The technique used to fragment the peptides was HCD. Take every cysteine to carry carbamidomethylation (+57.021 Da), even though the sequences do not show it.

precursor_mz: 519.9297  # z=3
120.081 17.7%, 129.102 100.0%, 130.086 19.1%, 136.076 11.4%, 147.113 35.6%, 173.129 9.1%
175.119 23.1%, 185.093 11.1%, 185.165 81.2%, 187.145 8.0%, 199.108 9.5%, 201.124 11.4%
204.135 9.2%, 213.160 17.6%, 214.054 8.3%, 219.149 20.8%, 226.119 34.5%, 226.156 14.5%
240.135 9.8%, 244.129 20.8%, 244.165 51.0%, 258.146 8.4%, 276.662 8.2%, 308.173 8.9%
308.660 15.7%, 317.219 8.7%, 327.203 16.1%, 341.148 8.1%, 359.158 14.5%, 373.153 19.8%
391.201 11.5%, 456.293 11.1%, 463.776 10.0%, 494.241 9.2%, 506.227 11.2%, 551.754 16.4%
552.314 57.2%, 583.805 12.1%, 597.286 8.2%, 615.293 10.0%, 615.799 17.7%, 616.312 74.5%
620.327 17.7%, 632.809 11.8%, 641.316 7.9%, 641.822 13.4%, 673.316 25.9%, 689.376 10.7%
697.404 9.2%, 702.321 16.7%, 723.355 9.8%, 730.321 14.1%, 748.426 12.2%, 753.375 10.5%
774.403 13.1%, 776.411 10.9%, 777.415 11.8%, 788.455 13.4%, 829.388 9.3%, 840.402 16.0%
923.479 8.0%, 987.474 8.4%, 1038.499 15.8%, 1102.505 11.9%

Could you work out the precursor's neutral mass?
1556.767 Da, i.e. (m/z − 1.00728) × 3.

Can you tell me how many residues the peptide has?
It contains 13 residues.

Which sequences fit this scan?
IVDKDFSHPQM(+15.99)PK
Match probability: 99%
Runners-up: none in contention

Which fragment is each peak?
{"120.081": "imm(F)", "129.102": "y1-H2O", "130.086": "y1-NH3", "147.113": "y1", "185.165": "a2", "213.160": "b2", "226.156": "y2-H2O", "244.165": "y2", "276.662": "y5-CH4SO(2+)", "308.660": "y5(2+)", "327.203": "y3-CH4SO", "359.158": "int(DKD)", "373.153": "int(PQM(+15.99))", "391.201": "y3", "494.241": "y8(2+)", "506.227": "int(DKDF)", "551.754": "y9(2+)", "552.314": "y5-CH4SO", "583.805": "y10-CH4SO(2+)", "615.799": "y10(2+)", "616.312": "y5", "641.316": "y11-CH4SO(2+)", "673.316": "y11(2+)", "689.376": "y6-CH4SO", "753.375": "y6", "776.411": "y7-CH4SO", "840.402": "y7", "923.479": "y8-CH4SO", "987.474": "y8", "1038.499": "y9-CH4SO", "1102.505": "y9"}

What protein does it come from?
T-complex protein 1 subunit epsilon (CCT5, P48643), residues 229 to 241.

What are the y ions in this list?
y1, y2, y3, y5, y6, y7, y8, y9, y10 and y11.

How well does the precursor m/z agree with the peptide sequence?
The expected m/z is 519.9292, making the error +1.0 ppm.